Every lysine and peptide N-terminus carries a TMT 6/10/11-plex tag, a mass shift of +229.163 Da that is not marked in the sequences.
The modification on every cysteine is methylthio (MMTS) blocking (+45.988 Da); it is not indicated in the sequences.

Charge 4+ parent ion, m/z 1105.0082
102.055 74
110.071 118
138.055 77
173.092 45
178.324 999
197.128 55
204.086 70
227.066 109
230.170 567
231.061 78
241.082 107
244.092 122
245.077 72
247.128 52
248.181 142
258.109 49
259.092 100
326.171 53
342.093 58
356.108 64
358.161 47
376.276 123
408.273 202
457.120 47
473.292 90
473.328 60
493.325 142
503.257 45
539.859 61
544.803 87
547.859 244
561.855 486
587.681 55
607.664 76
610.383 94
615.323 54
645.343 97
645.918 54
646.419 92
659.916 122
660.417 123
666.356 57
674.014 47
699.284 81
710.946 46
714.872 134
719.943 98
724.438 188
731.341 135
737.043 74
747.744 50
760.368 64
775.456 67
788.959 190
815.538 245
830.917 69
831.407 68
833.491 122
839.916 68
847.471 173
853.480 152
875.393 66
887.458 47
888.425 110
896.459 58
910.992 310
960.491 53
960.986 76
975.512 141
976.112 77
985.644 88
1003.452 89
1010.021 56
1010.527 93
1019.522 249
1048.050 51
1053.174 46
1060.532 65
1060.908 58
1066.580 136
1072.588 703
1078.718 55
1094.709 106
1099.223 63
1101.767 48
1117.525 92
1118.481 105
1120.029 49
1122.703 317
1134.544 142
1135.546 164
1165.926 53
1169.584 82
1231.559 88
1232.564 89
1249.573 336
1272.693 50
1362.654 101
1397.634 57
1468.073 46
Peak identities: [(247.128, "y2+"), (847.471, "y5+"), (1019.522, "y7+"), (1134.544, "y8+"), (1249.573, "y9+"), (1362.654, "y10+"), (815.538, "b3+"), (408.273, "b3++"), (985.644, "b5+"), (493.325, "b5++"), (1122.703, "b6+"), (561.855, "b6++"), (610.383, "b7++"), (659.916, "b8++"), (724.438, "b9++"), (788.959, "b10++"), (853.480, "b11++"), (910.992, "b12++"), (607.664, "b12+++"), (975.512, "b13++"), (737.043, "b16+++"), (976.112, "b22+++"), (358.161, "y3-NH3+"), (1117.525, "y8-NH3+"), (1231.559, "y9-H2O+"), (1010.021, "b14-H2O++"), (1397.634, "b21-NH3++"), (1094.709, "a6+"), (326.171, "int(PVE)"), (645.343, "int(DGDK)"), (699.284, "int(PVEEED)"), (102.055, "immonium E"), (110.071, "immonium H"), (230.170, "intact tag"), (660.417, "b8++ isotope"), (1010.527, "b14-H2O++ isotope"), (1135.546, "y8+ isotope"), (1232.564, "y9-H2O+ isotope")]
First choice: LKDLGHPVEEEDESGDQEDDDDEIDDGDKDQDI, 99%
PTMs: only the fixed ones
Chemical formula: C173[13C]12H285N42[15N]3O79
Taxon: Mus musculus

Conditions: Organism: Mus musculus. Conditions of this sample: strain: C57BL/6J; material: quadriceps muscle; extract: TiO2 phosphopeptide enrichment (acetyl-lysine flow-through); sex: male; mixed groups: young, aged, aged + Corylin, pooled reference. The proteins underwent trypsin digestion. Measurements were performed with Orbitrap Fusion Lumos as the instrument.